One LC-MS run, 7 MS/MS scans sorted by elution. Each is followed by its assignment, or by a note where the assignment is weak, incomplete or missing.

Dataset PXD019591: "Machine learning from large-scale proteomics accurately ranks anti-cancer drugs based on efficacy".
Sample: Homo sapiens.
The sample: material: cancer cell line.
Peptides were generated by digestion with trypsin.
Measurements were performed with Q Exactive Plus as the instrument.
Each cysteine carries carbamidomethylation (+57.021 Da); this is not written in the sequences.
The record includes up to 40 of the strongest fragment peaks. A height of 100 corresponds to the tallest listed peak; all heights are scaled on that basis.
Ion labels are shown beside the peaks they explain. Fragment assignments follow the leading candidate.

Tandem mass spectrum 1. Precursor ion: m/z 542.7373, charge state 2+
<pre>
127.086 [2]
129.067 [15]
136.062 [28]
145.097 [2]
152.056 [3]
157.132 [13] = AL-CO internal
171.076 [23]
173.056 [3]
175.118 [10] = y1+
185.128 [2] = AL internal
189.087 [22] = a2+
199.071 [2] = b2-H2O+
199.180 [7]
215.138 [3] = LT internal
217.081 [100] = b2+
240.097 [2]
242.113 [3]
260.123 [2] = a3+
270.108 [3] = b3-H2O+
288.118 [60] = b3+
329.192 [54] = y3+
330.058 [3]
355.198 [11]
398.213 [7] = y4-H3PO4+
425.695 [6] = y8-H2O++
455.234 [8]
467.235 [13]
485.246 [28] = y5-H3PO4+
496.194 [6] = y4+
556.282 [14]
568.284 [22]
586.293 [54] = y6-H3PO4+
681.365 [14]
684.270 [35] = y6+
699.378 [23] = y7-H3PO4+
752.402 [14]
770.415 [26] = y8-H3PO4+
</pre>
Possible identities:
1. TDALTSS(ph)PGR (secure, 99%)
Intensity explained: 71%

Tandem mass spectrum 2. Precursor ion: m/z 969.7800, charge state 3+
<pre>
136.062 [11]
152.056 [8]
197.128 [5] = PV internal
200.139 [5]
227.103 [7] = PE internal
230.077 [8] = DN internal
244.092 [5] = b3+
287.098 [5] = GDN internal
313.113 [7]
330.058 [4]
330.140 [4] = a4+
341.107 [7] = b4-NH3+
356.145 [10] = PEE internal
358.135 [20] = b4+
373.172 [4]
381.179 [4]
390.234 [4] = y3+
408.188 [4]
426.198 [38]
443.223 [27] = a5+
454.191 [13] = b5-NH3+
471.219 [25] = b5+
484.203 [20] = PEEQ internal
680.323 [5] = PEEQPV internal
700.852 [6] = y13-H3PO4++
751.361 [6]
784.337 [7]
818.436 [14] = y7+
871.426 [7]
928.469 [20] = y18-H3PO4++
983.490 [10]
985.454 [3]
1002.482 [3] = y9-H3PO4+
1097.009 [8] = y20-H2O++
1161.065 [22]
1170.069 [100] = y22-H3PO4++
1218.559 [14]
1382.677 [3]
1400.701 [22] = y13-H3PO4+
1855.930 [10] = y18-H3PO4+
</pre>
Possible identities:
1. AGDNIPEEQPVASTPTTVS(ph)DGENKKDK (uncertain, 50%)
2. AGDNIPEEQPVASTPT(ph)TVSDGENKKDK (outside chance, 20%)
3. AGDNIPEEQPVASTPTT(ph)VSDGENKKDK (outside chance, 15%)
These differ only in where the modification sits.

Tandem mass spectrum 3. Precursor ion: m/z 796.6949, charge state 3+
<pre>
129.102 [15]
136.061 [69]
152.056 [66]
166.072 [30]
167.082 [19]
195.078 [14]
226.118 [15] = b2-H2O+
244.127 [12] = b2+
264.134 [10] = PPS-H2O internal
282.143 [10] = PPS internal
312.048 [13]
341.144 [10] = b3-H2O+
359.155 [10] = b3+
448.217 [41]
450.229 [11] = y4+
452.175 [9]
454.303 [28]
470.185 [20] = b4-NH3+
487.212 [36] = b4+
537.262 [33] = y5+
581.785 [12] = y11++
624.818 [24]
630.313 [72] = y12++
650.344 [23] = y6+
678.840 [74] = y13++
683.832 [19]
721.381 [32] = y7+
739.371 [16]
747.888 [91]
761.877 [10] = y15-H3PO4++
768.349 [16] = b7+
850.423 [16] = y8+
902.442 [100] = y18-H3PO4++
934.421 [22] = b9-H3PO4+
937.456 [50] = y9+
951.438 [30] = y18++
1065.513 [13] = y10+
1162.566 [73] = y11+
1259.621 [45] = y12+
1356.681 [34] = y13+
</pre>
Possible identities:
1. DKDQPPSPS(ph)PPPQSEALSSTSR (probable, 95%)
Intensity explained: 63%

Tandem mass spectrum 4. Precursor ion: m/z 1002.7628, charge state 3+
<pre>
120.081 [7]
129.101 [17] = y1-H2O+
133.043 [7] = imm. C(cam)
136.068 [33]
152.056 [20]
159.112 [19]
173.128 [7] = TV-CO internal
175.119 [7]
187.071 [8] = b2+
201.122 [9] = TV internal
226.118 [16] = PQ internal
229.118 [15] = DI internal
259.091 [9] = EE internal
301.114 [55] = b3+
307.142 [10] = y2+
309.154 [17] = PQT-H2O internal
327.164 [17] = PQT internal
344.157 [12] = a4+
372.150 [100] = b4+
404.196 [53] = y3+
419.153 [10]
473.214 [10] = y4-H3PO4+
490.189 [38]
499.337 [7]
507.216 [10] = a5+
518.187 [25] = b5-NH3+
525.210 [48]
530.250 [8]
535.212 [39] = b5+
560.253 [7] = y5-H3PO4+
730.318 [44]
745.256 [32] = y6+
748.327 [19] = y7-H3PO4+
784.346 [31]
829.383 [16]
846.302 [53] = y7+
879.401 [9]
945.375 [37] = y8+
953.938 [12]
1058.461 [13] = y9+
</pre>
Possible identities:
1. DANAYPQTVNEDICVEELVTSSS(ph)PCK (probable, 85%)
2. DANAYPQTVNEDICVEELVTSS(ph)SPCK (outside chance, 5%)
These differ only in where the modification sits.
Intensity explained: 66%

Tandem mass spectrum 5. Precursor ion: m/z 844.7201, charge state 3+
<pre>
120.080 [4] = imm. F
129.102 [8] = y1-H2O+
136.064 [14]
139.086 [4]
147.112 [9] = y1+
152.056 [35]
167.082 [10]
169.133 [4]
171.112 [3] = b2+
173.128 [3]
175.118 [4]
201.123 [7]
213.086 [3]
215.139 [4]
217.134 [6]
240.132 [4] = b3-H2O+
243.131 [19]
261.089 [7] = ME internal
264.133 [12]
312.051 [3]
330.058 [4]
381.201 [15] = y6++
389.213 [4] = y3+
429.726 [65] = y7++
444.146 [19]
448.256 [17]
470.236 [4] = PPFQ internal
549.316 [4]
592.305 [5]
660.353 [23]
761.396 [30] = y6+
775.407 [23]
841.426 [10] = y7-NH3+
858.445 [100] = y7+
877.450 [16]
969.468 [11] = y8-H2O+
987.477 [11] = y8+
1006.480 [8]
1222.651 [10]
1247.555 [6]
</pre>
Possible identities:
1. LGSSDILNYS(ph)GNLMEPPFQNQK (uncertain, 40%)
2. LGS(ph)SDILNYSGNLMEPPFQNQK (outside chance, 15%)
3. LGSSDILNY(ph)SGNLMEPPFQNQK (outside chance, 15%)
4. LGSS(ph)DILNYSGNLMEPPFQNQK (outside chance, 15%)
These differ only in where the modification sits.

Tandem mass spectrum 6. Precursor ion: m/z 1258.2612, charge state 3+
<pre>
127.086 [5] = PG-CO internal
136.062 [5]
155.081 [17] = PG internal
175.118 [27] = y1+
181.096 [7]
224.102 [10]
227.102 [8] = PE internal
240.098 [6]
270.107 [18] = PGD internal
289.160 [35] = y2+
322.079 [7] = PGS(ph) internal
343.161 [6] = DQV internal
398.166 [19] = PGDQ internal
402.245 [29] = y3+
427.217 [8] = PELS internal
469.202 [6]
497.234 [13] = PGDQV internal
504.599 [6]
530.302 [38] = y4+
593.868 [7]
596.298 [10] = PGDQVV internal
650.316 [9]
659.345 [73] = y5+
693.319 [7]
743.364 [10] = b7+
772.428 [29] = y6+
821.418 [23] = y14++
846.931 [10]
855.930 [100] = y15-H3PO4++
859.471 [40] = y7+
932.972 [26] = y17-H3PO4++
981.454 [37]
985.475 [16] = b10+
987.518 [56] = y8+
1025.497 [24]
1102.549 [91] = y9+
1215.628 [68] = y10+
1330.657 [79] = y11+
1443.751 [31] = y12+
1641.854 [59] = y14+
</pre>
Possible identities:
1. FPGDQVVNGAGPELSTGPSPGS(ph)PTLDIDQSIEQLNR (probable, 95%)
Intensity explained: 88%

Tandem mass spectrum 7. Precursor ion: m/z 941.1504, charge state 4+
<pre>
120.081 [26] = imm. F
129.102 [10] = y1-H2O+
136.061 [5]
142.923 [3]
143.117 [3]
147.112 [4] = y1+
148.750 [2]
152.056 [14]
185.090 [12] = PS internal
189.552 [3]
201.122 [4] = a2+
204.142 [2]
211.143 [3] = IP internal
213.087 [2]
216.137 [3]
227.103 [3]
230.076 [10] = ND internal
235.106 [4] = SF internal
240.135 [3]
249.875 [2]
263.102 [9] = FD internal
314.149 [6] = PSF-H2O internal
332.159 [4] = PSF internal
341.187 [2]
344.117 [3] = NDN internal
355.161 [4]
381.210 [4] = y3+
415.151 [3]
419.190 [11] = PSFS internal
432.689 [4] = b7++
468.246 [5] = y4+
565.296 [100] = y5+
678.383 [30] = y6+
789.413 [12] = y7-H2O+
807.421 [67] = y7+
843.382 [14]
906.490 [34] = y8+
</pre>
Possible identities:
1. VEKDYNDLFDGDDMS(ph)NAGDFLNDNAVEIPSFSK (probable, 85%)
Intensity explained: 84%